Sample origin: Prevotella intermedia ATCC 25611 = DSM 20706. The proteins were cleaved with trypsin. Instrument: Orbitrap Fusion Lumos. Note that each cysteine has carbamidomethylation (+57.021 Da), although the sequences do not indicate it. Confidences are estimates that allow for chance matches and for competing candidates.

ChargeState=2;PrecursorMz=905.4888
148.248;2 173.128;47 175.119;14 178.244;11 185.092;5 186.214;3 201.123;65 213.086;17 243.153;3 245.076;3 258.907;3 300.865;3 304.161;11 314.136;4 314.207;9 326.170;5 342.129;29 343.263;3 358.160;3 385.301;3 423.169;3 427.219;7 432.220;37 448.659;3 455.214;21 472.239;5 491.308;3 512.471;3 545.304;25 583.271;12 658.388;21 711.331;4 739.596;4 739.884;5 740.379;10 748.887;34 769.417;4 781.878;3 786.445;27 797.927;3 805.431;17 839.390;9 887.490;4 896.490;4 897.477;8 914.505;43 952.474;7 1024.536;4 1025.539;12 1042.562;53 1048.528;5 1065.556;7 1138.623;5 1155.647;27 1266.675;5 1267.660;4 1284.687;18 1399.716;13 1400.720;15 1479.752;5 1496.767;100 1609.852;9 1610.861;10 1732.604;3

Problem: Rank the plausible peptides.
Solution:
  TVLPDELQQQLIQER - 0.99

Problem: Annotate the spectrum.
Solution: 173.13 a2, 175.12 y1, 185.09 internal PD-CO, 201.12 b2, 213.09 internal PD, 245.08 internal DE, 304.16 y2, 314.21 b3, 326.17 internal LPD, 342.13 internal PDE, 358.16 internal DEL, 432.22 y3, 455.21 internal LPDE, 545.30 y4, 583.27 internal PDELQ, 658.39 y5, 711.33 internal PDELQQ, 739.88 y12-H2O^2, 740.38 y12-NH3^2, 748.89 y12^2, 769.42 y6-NH3, 786.45 y6, 805.43 y13^2, 896.49 precursor-H2O^2, 897.48 y7-NH3, 914.51 y7, 1024.54 b9, 1025.54 y8-NH3, 1042.56 y8, 1138.62 y9-NH3, 1155.65 y9, 1266.68 y10-H2O, 1267.66 y10-NH3, 1284.69 y10, 1399.72 y11, 1400.72 y11+i, 1479.75 y12-NH3, 1496.77 y12, 1609.85 y13, 1610.86 y13+i

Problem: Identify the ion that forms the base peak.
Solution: m/z 1496.767 corresponds to y12, i.e. the last 12 residues (PDELQQQLIQER), charge 1+.

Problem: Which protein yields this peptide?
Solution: Uncharacterized protein (CTM62_03025, A0A2D3L5H6), residues 134 to 148 (shared; other genes: 9).

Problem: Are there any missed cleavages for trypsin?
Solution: No missed cleavages.